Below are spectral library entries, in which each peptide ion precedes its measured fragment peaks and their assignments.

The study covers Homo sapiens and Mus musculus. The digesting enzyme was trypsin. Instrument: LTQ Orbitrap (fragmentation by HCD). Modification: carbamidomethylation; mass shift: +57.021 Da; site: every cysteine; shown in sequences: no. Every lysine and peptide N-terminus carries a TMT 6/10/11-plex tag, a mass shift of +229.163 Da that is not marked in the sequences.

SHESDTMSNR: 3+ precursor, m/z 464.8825
110.071	25	imm. H
111.055	4	?
112.087	5	imm. R-17
157.061	3	?
157.097	4	?
158.092	11	y1-17
171.076	4	?
173.149	3	?
175.119	36	y1
178.349	11	?
189.087	3	internal-ES-28
199.071	6	internal-ES-18
202.082	4	internal-SN
203.066	4	internal-SD
204.631	10	?
205.100	4	?
208.046	7	?
210.025	6	?
213.135	3	?
213.636	100	?
217.081	3	internal-ES
227.634	26	b2(2+)
230.170	20	cleaved tag
255.108	6	?
272.135	12	y2-17
276.101	3	?
278.158	8	?
286.103	4	internal-SDT-18
289.161	5	y2
289.207	10	a1
292.155	16	b3(2+)
299.191	5	?
304.113	5	internal-SDT
312.668	7	?
314.173	4	?
316.218	5	?
317.202	35	b1
326.666	7	b4-18(2+)
335.671	9	b4(2+)
342.140	8	?
359.167	10	y3-17
376.193	29	y3
384.179	9	b5-18(2+)
393.185	12	b5(2+)
425.698	3	?
426.266	28	a2
434.702	4	b6-18(2+)
436.250	9	b2-18
449.577	3	?
454.261	63	b2
490.207	4	y4-17
507.233	24	y4
564.255	5	?
569.260	5	?
583.303	7	b3
590.270	3	y5-18
608.281	34	y5
705.296	3	y6-18
723.307	13	y6
761.376	3	?
785.361	6	b5
792.328	4	y7-18
810.338	15	y7
921.370	3	y8-18
Certainty: secure, 99%

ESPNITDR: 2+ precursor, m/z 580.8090
112.087	5	imm. R-17
115.086	3	?
116.070	4	?
158.056	3	?
158.092	13	y1-17
175.119	100	y1
178.346	9	?
178.353	4	?
185.092	3	internal-SP
186.153	3	?
188.159	3	?
212.103	19	internal-PN
215.139	4	internal-IT
217.082	5	internal-TD
230.170	27	cleaved tag
243.134	3	?
255.109	3	?
258.155	6	?
273.119	9	y2-17
280.165	3	?
290.146	7	y2
299.135	5	internal-SPN
325.187	8	internal-PNI
329.174	3	?
331.218	16	a1
359.213	25	b1
374.167	7	y3-17
376.275	3	?
384.224	5	?
391.193	6	y3
412.219	5	internal-SPNI
418.250	11	a2
426.234	3	internal-PNIT
427.726	4	?
428.235	3	b2-18
446.245	38	b2
504.277	5	y4
541.261	4	internal-PNITD
558.796	7	?
560.323	3	?
571.803	6	p-18(2+)
601.293	6	y5-17
618.319	3	y5
629.346	12	a4
657.340	77	b4
658.326	3	?
698.345	5	y6-17
715.372	19	y6
742.429	20	a5
770.424	16	b5
784.393	3	y7-18
785.378	3	y7-17
802.403	36	y7
871.469	4	b6
913.435	3	?
931.446	8	?
958.456	3	?
962.462	3	?
985.461	7	?
986.497	17	b7
988.470	5	?
1002.483	43	?
1005.493	13	?
1006.490	33	?
Certainty: secure, 99%

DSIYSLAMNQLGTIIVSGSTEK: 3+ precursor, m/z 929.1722
120.080	4	?
136.075	6	imm. Y
159.091	5	?
169.133	4	?
178.349	100	?
197.128	3	?
226.118	3	?
230.170	37	cleaved tag
242.150	3	?
243.108	6	?
266.149	4	?
343.254	5	?
350.215	7	?
376.275	30	y1
389.203	3	?
414.242	4	?
430.285	3	?
442.755	26	?
445.743	9	?
454.748	6	?
456.338	3	?
473.328	9	?
478.291	4	?
490.767	5	?
492.289	20	?
505.278	3	?
505.318	10	y2
527.807	12	?
545.312	11	b3
547.865	3	?
547.902	3	?
571.365	7	?
584.348	9	?
587.658	3	?
604.385	4	?
628.382	4	?
677.339	4	?
693.396	4	y4
699.420	9	?
708.375	8	b4
750.417	11	y5
767.410	3	a5
777.396	11	b5-18
792.419	4	?
795.404	14	b5
824.509	4	?
827.480	7	?
837.448	11	y6
884.502	35	?
890.480	8	b6-18
908.491	11	b6
936.520	10	y7
979.529	25	b7
983.567	4	?
984.568	4	?
1013.582	4	?
1049.603	7	y8
1054.607	4	?
1070.636	6	?
1110.574	6	b8
1125.650	6	?
1167.689	20	?
1196.684	6	?
1512.713	3	?
Certainty: secure, 99%

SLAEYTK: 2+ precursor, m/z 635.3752
110.071	12	?
120.081	3	?
136.076	4	imm. Y
158.092	3	?
173.150	5	?
175.119	7	?
175.156	2	?
176.160	10	?
176.166	5	?
178.348	10	?
185.129	2	internal-LA
186.153	5	?
188.160	12	?
188.166	4	?
201.087	3	internal-AE
201.123	2	?
218.150	4	?
230.170	100	cleaved tag
248.181	16	?
265.118	3	internal-YT
289.208	16	a1
299.192	3	?
314.172	3	internal-LAE
317.203	42	b1
319.198	4	?
336.196	3	?
348.158	2	?
361.212	2	?
376.277	30	y1
384.282	2	?
402.293	17	a2
412.277	5	b2-18
430.288	34	b2
433.298	4	?
436.218	9	?
473.330	8	a3
477.325	27	y2
491.283	5	?
501.325	35	b3
534.326	3	?
562.320	8	?
602.372	16	a4
613.362	3	?
626.372	4	p-18(2+)
630.367	59	b4
640.388	28	y3
645.341	2	?
682.340	3	?
751.419	4	y4-18
765.435	12	a5
769.430	16	y4
793.430	22	b5
840.468	22	y5
850.453	3	?
894.478	8	b6
912.488	8	?
953.552	11	y6
1040.583	13	?
1093.612	6	?
1094.603	8	?
1097.612	3	?
1111.622	42	?
1114.628	10	?
1115.625	14	?
Certainty: secure, 99%

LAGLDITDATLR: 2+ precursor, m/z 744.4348
110.071	8	?
120.081	7	?
136.076	6	?
158.092	8	y1-17
169.133	10	?
173.149	5	?
175.119	36	y1
178.346	18	?
178.353	10	?
186.153	5	?
187.144	4	internal-IT-28
188.159	6	?
197.128	9	internal-IT-18
201.123	5	internal-LD-28
214.107	5	?
215.139	5	internal-IT
226.118	5	?
229.118	5	internal-LD
230.170	100	cleaved tag
248.180	10	?
271.176	8	y2-17
288.203	4	y2
315.259	25	a1
343.149	7	?
343.254	36	b1
357.176	6	internal-AGLD
376.275	26	?
386.296	4	a2
414.291	13	b2
416.263	4	?
460.287	49	y4
471.312	13	b3
480.312	10	?
489.249	4	?
489.359	9	?
505.318	4	?
560.286	5	?
560.396	5	?
584.395	9	b4
589.320	18	?
627.380	7	?
629.344	5	?
631.324	7	?
644.414	5	?
645.365	5	?
663.386	10	?
699.422	49	b5
722.419	4	?
782.425	5	?
789.443	27	y7
812.505	9	b6
899.572	14	?
904.469	5	y8
913.551	4	b7
1028.578	19	b8
1074.574	12	y10
1099.614	7	b9
1145.612	20	y11
1200.659	5	b10
1258.694	7	?
1329.733	16	?
1330.732	18	?
1332.744	11	?
1333.741	14	?
Certainty: secure, 99%